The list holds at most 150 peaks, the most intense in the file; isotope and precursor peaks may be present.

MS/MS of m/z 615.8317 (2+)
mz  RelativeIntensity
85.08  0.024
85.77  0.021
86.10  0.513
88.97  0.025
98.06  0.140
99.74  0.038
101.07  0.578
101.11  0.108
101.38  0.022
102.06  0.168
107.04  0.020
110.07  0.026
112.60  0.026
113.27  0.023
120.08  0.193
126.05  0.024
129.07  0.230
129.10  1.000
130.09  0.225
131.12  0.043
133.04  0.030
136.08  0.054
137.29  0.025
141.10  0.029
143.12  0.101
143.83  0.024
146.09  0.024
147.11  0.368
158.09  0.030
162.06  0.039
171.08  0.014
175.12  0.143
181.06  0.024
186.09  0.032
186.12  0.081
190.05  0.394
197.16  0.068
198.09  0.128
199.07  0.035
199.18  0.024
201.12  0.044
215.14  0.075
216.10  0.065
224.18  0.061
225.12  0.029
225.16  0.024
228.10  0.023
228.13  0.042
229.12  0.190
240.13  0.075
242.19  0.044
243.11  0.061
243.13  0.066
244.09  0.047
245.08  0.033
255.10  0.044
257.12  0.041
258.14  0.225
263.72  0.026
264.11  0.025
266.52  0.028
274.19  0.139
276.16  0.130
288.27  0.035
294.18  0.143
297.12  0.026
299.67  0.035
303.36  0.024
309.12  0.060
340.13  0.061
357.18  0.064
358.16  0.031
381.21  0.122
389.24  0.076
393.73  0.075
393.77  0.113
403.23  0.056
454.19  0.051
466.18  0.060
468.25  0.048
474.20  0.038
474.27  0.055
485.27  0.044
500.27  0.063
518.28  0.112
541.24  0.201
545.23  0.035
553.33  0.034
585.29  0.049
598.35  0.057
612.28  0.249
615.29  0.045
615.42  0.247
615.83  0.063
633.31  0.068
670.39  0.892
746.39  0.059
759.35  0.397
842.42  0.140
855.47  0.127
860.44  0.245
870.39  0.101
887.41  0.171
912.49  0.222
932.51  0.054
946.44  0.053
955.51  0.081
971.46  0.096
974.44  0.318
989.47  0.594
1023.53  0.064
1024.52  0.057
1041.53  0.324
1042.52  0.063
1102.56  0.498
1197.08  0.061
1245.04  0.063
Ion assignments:
| m/z | ion |
|---|---|
| 147.11 | y1 |
| 276.16 | y2 |
| 389.24 | y3 |
| 518.28 | y4 |
| 633.31 | y5 |
| 746.39 | y6 |
| 860.44 | y7 |
| 989.47 | y8 |
| 1102.56 | y9 |
| 242.19 | b2 |
| 485.27 | b4 |
| 598.35 | b5 |
| 842.42 | b7 |
| 955.51 | b8 |
| 129.10 | y1-18 |
| 130.09 | y1-17 |
| 258.14 | y2-18 |
| 500.27 | y4-18 |
| 971.46 | y8-18 |
| 224.18 | b2-18 |
| 225.16 | b2-17 |
| 468.25 | b4-17 |
| 101.11 | a1 |
| 615.83 | p(2+) |
| 357.18 | int. LEN |
| 358.16 | int. LDE |
| 86.10 | L/I immonium |
| 102.06 | E immonium |
Shortlist:
1. KLENLDELEK (high, 99%)
Modifications: none
Elemental formula: C53H91N13O20
Precursor error: -1.2 ppm
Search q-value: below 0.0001
Observed mass: 1229.649 Da
Order not fixed by the main ion series: none
Looks chimeric with: GAQSQFAC(cam)SFK [z=2] - b2 129.07, b3 257.12, y2 294.18, y3 381.21, y4 541.24, y5 612.28, y6 759.35, y7 887.41, y8 974.44

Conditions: Biological source: Schistosoma mansoni. Digested with trypsin. Tandem mass spectra were obtained on Q Exactive HF.